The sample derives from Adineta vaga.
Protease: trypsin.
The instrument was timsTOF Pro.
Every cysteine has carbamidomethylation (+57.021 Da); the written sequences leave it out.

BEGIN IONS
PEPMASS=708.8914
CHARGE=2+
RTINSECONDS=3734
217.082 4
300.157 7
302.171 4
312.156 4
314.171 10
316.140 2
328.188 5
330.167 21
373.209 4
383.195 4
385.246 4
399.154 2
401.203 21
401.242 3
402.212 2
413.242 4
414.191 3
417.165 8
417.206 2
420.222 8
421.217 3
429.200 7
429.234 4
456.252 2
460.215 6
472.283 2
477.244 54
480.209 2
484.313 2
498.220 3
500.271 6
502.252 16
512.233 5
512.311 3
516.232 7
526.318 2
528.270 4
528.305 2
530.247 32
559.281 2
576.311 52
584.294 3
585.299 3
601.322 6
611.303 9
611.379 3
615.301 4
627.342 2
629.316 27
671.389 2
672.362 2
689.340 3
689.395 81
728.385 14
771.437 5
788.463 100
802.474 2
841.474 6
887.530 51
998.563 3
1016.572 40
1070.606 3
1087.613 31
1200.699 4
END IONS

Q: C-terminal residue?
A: Arginine (R)

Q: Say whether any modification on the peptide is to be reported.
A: No, none.

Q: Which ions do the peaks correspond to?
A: {"788.463": "y8", "689.395": "y7", "477.244": "y5", "576.311": "y6", "887.530": "y9", "1016.572": "y10", "530.247": "b5", "1087.613": "y11", "629.316": "b6", "330.167": "b3", "401.203": "b4", "502.252": "a5", "728.385": "b7", "314.171": "IAE internal", "611.303": "b6-18", "420.222": "y4", "300.157": "DIA internal", "429.200": "DIAE internal", "460.215": "y5-17", "601.322": "a6", "841.474": "b8", "512.233": "b5-18", "771.437": "y8-17", "328.188": "EVV internal", "383.195": "b4-18", "1200.699": "y12", "413.242": "IAEV internal", "217.082": "b2", "302.171": "a3", "373.209": "a4", "312.156": "b3-18", "998.563": "y10-18", "671.389": "y7-18", "402.212": "y4-18", "559.281": "y6-17"}

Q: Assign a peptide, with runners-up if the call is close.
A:
1. TDIAEVVLVGGSTR 99%

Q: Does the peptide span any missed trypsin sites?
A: Missed sites: 0.

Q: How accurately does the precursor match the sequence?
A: Theoretical m/z = 708.8883, thus error = +4.4 ppm.

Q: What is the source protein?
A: Endoplasmic reticulum chaperone BIP (JYZ213_LOCUS10461, A0A813ZIM2, Adineta steineri), residues 428 to 441 (not unique: other genes encoding it, 1).

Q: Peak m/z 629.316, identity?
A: The annotation at m/z 629.316 is b6, which stands for the first 6 residues (TDIAEV), charge 1+.